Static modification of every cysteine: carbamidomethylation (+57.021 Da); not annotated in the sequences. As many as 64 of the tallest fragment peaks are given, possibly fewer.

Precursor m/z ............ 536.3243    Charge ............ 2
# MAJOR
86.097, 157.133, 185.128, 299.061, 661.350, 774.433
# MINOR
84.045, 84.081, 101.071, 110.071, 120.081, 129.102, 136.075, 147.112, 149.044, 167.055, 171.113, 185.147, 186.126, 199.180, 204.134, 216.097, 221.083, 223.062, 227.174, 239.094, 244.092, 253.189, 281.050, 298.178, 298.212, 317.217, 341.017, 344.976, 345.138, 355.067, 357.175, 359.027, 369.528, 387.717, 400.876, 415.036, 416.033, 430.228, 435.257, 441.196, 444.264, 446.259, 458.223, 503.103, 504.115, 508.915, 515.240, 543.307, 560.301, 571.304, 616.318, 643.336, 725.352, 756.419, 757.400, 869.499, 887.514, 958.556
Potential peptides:
#1 LAIITNELGK, 99%
Matched intensity: 71% | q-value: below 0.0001 | Protein: Spore membrane component (BATR1942_09340, A0ABM5LYI6) | Taxon: Bacillus atrophaeus | Stretches of unproven order: none
Identified fragments:
  84.05 E-H2O immonium
  84.08 K-NH3 immonium
  86.10 L/I immonium
  129.10 y1-H2O
  147.11 y1
  157.13 a2
  171.11 int LG
  185.13 b2
  199.18 int II-CO
  204.13 y2
  216.10 int TN
  227.17 int II
  244.09 int NE
  298.21 b3
  317.22 y3
  345.14 int TNE
  357.18 int NEL
  387.72 y7++
  435.26 y8-H2O++
  444.26 y8++
  446.26 y4
  458.22 int ITNE
  560.30 y5
  643.34 y6-H2O
  661.35 y6
  756.42 y7-H2O
  757.40 y7-NH3
  774.43 y7
  869.50 y8-H2O
  887.51 y8
  958.56 y9

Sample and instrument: Biological source: Bacillus atrophaeus ATCC 9372. Sample details: strain: ATCC 9372; material: spores; extract: SDS-PAGE single band, trypsin digest. Proteins were proteolysed with trypsin. For these measurements the instrument was Q Exactive HF.